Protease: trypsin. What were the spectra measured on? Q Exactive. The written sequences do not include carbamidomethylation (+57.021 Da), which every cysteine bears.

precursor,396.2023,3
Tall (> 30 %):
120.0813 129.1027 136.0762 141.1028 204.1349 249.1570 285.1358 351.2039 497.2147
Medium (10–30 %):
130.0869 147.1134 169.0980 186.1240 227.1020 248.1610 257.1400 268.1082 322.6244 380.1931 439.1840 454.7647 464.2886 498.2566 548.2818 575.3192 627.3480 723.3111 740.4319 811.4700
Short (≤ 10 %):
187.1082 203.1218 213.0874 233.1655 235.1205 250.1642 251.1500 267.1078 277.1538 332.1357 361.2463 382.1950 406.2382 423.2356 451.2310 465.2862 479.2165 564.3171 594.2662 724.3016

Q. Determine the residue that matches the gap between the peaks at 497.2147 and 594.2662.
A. A gap of 97.0515 fits proline (P), residue mass 97.0528.

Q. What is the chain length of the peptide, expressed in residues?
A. It has 10 residues.

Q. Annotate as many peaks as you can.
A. 147.1134 y1 +K | 204.1349 y2 +G | 351.2039 y3 +F | 464.2886 y4 +I | 285.1358 b2 +FH | 497.2147 b4 +PD | 594.2662 b5 +P | 723.3111 b6 +E | 129.1027 y1-H2O | 130.0869 y1-NH3 | 186.1240 y2-H2O | 187.1082 y2-NH3 | 575.3192 y5-H2O | 257.1400 a2 | 213.0874 PD internal | 227.1020 PE internal | 235.1205 HP internal | 439.1840 PDPE internal | 120.0813 F immonium

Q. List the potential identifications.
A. FHPDPEIFGK [very strong, 99%]
Likely co-fragmented peptide: LYPALEHLTK [z=3] - 248.1610 y2 | 277.1538 b2 | 361.2463 y3 | 627.3480 y5 | 740.4319 y6 | 811.4700 y7